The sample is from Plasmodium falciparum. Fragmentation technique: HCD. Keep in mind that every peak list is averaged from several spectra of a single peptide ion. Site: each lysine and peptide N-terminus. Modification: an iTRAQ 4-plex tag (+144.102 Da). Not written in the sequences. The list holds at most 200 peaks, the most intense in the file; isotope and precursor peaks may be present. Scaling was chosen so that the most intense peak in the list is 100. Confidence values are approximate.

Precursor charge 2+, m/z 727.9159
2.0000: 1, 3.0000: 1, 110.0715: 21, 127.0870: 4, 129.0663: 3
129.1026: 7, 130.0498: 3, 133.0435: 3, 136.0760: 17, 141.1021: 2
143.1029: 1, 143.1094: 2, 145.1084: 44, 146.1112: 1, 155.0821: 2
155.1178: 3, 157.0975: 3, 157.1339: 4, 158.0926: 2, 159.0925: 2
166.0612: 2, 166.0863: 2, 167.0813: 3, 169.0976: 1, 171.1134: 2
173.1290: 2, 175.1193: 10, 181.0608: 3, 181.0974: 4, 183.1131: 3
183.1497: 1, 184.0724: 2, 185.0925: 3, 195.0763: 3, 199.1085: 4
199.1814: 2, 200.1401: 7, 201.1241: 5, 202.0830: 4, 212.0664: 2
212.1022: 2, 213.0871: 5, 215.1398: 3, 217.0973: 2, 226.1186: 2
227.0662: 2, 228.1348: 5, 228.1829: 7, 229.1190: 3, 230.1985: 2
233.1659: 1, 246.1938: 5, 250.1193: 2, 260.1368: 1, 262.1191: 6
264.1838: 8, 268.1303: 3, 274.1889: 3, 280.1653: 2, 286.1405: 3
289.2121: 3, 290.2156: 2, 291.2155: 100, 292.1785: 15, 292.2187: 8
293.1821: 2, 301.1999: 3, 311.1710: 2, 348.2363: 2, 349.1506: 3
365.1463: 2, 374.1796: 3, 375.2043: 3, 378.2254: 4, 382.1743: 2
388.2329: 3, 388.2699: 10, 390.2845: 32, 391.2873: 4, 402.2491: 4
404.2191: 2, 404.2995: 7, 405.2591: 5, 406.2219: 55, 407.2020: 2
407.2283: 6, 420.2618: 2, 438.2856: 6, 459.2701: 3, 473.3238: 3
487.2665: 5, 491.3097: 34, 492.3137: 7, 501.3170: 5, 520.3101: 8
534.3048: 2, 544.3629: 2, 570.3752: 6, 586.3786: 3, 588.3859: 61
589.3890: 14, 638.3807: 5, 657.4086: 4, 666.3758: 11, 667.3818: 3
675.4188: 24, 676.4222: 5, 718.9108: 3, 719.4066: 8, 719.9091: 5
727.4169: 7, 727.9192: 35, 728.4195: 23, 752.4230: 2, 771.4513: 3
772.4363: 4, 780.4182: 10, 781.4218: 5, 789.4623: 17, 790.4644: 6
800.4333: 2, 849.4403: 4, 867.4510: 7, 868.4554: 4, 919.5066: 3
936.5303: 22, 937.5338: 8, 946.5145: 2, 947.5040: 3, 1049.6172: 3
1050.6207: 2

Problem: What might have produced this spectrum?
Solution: FNIFNSPTVK 0.99

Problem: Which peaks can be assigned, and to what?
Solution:
intact tag: 145.11
intact tag isotope: 146.11
internal SP-CO: 157.10
internal SP-H2O: 167.08
internal PT-CO: 171.11
internal TV-CO: 173.13
internal PT-H2O: 181.10
internal TV-H2O: 183.11
internal NS-H2O: 184.07
internal SP: 185.09
internal PT: 199.11
internal NI-CO: 200.14
internal TV: 201.12
internal NS: 202.08
internal NI: 228.13
internal FN: 262.12
a1: 264.18
internal SPT-H2O: 268.13
y1-NH3: 274.19
internal SPT: 286.14
y1: 291.22
b1: 292.18
y1 isotope: 292.22
b1 isotope: 293.18
internal FNS: 349.15
internal NIF: 375.20
a2: 378.23
y2: 390.28
y2 isotope: 391.29
b2: 406.22
b2 isotope: 407.23
y3-H2O: 473.32
a3: 491.31
a3 isotope: 492.31
y4-H2O: 570.38
y4: 588.39
y4 isotope: 589.39
a4: 638.38
y5-H2O: 657.41
b4: 666.38
b4 isotope: 667.38
y5: 675.42
y5 isotope: 676.42
precursor-H2O 2+: 718.91
precursor-NH3 2+: 719.41
precursor-NH3 2+ isotope: 719.91
precursor 2+: 727.92
precursor 2+ isotope: 728.42
a5: 752.42
y6-H2O: 771.45
y6-NH3: 772.44
b5: 780.42
b5 isotope: 781.42
y6: 789.46
y6 isotope: 790.46
b6-H2O: 849.44
b6: 867.45
b6 isotope: 868.46
y7-NH3: 919.51
y7: 936.53
y7 isotope: 937.53
y8: 1049.62
y8 isotope: 1050.62

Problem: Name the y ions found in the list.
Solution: y1, y2, y4, y5, y6, y7 and y8.

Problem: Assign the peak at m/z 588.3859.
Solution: The peak at m/z 588.3859 is assigned to y4, which represents the last 4 residues (PTVK), charge 1+.

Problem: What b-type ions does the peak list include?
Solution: b1, b2, b4, b5 and b6.